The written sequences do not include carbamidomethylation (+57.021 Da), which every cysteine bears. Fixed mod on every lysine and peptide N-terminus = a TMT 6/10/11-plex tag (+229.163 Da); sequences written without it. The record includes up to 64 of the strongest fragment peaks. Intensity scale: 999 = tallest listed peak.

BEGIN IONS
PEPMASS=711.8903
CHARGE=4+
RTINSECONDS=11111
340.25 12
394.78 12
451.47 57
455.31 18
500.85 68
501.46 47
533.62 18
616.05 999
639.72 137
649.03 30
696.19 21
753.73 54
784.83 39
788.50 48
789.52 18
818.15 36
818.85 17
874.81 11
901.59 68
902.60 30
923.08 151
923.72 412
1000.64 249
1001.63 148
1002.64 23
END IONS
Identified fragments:
b6²⁺	451.47
y14³⁺	616.05
y9²⁺	639.72
y15³⁺	649.03
y10²⁺	696.19
y11²⁺	753.73
b12²⁺	784.83
b5	788.50
b5+i	789.52
y12²⁺	818.15
b6	901.59
b6+i	902.60
y14²⁺	923.08
b7	1000.64
b7+i	1001.63
Suggested sequence: NVTEDLVPIEDIPDVHPDLQK [0.90]
Mods: only the fixed ones
Chemical formula: C121[13C]8H208N28[15N]2O41
Share of listed intensity explained: 77%
Cleavages seen: 7 of 20
Species: Homo sapiens
Precursor neutral mass: 2843.532 Da
Residues the ladder does not order: N1-D5, P8-I9, P13-K21

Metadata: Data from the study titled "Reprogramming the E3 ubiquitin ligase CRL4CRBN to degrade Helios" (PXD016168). The sample material stems from Homo sapiens. The sample: run type: fraction series; strain: Jurkat; material: cells; health: T-cell acute lymphoblastic leukemia cell line; time: 4 hours; tmt channels: vehicle (DMSO) x3, ALV1 1 µM, ALV2 1 µM; fraction: 17. The digestion used trypsin. The instrument was Orbitrap Fusion Lumos, and the fragmentation method was CID. Fragment masses are of low resolution, good to about 0.5 m/z.